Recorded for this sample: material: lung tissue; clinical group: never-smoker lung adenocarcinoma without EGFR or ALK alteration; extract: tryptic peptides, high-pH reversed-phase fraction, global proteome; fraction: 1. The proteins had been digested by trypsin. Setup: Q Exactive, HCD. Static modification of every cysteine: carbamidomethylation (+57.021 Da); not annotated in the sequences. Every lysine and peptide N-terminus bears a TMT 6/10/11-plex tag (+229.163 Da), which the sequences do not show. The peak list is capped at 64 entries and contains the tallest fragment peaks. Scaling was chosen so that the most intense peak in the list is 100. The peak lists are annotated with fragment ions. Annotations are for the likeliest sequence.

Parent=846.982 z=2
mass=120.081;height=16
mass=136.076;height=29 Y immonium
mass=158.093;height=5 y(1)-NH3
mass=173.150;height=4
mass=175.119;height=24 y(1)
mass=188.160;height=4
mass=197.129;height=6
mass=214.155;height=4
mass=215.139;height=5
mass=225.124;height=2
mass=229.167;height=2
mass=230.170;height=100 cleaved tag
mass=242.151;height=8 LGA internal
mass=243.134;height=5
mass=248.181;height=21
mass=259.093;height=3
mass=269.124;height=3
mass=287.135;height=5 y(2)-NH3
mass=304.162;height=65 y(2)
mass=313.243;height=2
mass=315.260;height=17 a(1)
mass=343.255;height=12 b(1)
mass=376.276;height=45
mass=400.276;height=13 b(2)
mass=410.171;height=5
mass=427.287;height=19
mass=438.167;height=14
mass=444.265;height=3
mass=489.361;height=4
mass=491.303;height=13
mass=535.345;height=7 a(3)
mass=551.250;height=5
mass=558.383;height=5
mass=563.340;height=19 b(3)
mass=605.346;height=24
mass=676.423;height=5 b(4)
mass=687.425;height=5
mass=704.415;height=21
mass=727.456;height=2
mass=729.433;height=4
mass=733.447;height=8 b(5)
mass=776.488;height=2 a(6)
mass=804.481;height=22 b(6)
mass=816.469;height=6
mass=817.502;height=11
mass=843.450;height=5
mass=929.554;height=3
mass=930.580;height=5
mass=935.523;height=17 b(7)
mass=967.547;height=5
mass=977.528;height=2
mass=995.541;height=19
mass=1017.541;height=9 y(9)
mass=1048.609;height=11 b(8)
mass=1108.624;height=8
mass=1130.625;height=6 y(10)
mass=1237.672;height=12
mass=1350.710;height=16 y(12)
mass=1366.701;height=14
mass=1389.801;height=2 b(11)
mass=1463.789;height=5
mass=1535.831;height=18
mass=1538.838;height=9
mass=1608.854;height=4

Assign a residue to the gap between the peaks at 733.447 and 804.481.
The two peaks differ by 71.034; this matches alanine (A), residue mass 71.037.

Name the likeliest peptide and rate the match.
IGYLGAMLLLDER
Est. probability: 99%

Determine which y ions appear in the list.
y1, y2, y9, y10 and y12.